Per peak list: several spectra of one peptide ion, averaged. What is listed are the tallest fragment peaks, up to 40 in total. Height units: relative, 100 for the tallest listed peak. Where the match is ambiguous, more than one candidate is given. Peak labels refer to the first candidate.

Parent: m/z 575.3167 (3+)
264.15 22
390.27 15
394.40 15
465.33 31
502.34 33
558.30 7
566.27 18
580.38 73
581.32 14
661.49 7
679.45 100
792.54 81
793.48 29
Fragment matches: y3 +L[Label:13C(6)]QK (394.40), y4 +A (465.33), y5 +D (580.38), y6 +V (679.45), y7 +L (792.54), y6-H2O (661.49), y5 isotope (581.32), y7 isotope (793.48)
First choice: TASITGAC[Carbamidomethyl]VALVDAL[Label:13C(6)]QK [very likely]
Modified residues: carbamidomethylation on C8 and a heavy SILAC label on L15 | Elemental formula: C67[13C]6H128N20O25S | Calculated monoisotopic mass: 1722.9281 Da | Intensity explained: 79% | Bond coverage: 5 of 16 | Organism: Escherichia coli

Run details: In terms of species, the sample is from Escherichia coli. Fragmentation mode: HCD. Low-resolution MS/MS; allow 0.5 m/z on fragment masses.